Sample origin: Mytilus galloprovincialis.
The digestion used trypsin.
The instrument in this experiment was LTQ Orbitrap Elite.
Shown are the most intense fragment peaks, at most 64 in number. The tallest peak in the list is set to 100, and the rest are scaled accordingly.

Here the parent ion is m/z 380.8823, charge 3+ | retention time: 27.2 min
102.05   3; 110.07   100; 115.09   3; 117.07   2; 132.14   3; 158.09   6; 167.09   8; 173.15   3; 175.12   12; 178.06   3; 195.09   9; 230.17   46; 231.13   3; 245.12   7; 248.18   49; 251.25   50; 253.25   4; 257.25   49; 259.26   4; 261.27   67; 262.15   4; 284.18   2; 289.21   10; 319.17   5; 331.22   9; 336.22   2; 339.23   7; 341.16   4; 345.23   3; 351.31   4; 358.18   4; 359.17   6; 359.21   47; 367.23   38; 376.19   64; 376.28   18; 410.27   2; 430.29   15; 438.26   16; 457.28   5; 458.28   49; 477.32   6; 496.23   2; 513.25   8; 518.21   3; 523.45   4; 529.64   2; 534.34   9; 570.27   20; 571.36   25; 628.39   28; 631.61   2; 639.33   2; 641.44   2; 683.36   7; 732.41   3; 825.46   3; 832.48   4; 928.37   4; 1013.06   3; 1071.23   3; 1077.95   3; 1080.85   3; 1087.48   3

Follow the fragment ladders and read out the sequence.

A neutral mass of 1139.625 Da follows from the precursor at m/z 380.8823 with charge 3+.

Starting from water plus a proton (19.018), the y series reads from the C-terminus:
y1 175.12: +156.10 = R
y2 262.15: +87.03 = S
y3 319.17: +57.02 = G
y4 376.19: +57.02 = G
y5 513.25: +137.06 = H
y6 570.27: +57.02 = G
y7 683.36: +113.09 = L/I
Delta mass, final y ion to intact peptide (MH+): 457.27 = perhaps D + L/I, or E + V, or M + P, after taking off the terminal +229.16 (order unknown)

b series read N-terminus first; origin at a proton (1.007):
b1 359.21: +358.20 = E with the terminal +229.16
b2 458.28: +99.07 = V
b3 571.36: +113.08 = L/I
b4 628.39: +57.03 = G

It matches (tmt)-EVLGHGGSR, which is 1139.625 Da by calculation. The ladders do not distinguish L from I.

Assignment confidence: 0.99
Marked peaks: 175.12 y1 | 262.15 y2 | 319.17 y3 | 376.19 y4 | 513.25 y5 | 570.27 y6 | 683.36 y7 | 359.21 b1 | 458.28 b2 | 571.36 b3 | 628.39 b4 | 158.09 y1-NH3 | 245.12 y2-NH3 | 358.18 y4-H2O | 359.17 y4-NH3 | 496.23 y5-NH3 | 331.22 a1 | 430.29 a2 | 167.09 internal-GH-CO | 195.09 internal-GH | 102.05 Imm-E | 110.07 Imm-H | 230.17 cleaved tag